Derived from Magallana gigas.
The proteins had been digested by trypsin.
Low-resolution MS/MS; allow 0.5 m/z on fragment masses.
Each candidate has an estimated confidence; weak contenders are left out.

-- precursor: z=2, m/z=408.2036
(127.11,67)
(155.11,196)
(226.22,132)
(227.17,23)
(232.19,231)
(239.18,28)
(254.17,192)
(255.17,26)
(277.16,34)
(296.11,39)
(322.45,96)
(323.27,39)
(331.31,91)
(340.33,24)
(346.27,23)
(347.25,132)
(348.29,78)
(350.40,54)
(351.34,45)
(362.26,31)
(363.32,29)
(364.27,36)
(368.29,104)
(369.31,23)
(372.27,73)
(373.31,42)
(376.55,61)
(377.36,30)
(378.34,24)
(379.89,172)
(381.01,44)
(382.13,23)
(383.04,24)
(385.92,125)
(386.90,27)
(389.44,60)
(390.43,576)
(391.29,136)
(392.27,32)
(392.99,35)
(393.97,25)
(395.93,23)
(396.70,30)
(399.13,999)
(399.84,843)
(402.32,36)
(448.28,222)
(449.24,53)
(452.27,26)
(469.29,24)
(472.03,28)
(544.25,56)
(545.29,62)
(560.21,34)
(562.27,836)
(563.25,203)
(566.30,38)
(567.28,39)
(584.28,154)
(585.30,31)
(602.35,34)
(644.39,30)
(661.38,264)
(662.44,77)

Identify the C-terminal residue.
R (arginine).

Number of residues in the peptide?
It has 8 residues.

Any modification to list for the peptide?
No, none to report.

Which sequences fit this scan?
GPVNTDGR
P(correct): 99%

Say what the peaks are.
| m/z | ion |
|---|---|
| 232.19 | y2 |
| 347.25 | y3 |
| 448.28 | y4 |
| 562.27 | y5 |
| 661.38 | y6 |
| 331.31 | y6^2+ |
| 379.89 | y7^2+ |
| 155.11 | b2 |
| 254.17 | b3 |
| 368.29 | b4 |
| 469.29 | b5 |
| 584.28 | b6 |
| 544.25 | y5-18 |
| 545.29 | y5-17 |
| 644.39 | y6-17 |
| 322.45 | y6-18^2+ |
| 452.27 | b5-17 |
| 566.30 | b6-18 |
| 567.28 | b6-17 |
| 127.11 | a2 |
| 226.22 | a3 |
| 399.13 | prec-18^2+ |
| 369.31 | b4 M+1 |
| 449.24 | y4 M+1 |
| 563.25 | y5 M+1 |
| 585.30 | b6 M+1 |
| 662.44 | y6 M+1 |

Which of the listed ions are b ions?
b2, b3, b4, b5 and b6.

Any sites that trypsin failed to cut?
Zero missed sites.